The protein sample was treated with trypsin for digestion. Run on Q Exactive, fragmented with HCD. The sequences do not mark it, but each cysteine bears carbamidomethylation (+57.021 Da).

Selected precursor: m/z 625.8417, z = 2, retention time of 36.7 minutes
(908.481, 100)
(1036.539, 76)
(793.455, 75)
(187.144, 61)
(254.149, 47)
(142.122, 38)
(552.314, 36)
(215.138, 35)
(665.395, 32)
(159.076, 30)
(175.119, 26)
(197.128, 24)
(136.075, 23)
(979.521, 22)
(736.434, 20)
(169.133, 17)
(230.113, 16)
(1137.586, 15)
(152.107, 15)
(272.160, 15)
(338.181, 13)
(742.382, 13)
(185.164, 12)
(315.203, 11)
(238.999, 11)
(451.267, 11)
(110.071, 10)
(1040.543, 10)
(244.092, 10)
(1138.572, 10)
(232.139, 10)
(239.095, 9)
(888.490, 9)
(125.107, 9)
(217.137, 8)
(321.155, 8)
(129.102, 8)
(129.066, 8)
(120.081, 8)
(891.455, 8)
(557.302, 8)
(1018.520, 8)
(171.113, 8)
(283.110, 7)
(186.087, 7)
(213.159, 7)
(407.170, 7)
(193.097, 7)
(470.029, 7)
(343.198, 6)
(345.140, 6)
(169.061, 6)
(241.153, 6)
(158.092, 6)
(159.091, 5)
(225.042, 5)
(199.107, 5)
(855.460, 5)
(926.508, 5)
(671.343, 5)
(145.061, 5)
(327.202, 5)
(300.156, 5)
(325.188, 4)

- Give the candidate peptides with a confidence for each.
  {"LTGAN[Deamidated]GALTLYR": "confident"}

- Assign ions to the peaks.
  int GA = 129.066; Imm-Y = 136.075; y1-17 = 158.092; int TG = 159.076; y1 = 175.119; a2 = 187.144; b2-18 = 197.128; b2 = 215.138; int TGA = 230.113; int GAN[Deamidated] = 244.092; b3-18 = 254.149; b3 = 272.160; a4 = 315.203; y2-17 = 321.155; b4-18 = 325.188; y2 = 338.181; b4 = 343.198; int TGAN[Deamidated] = 345.140; y3 = 451.267; y4 = 552.314; y5 = 665.395; y6 = 736.434; y7 = 793.455; y8-17 = 891.455; y8 = 908.481; y9 = 979.521; y10-18 = 1018.520; y10 = 1036.539; y11 = 1137.586

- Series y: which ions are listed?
  y1, y2, y3, y4, y5, y6, y7, y8, y9, y10 and y11.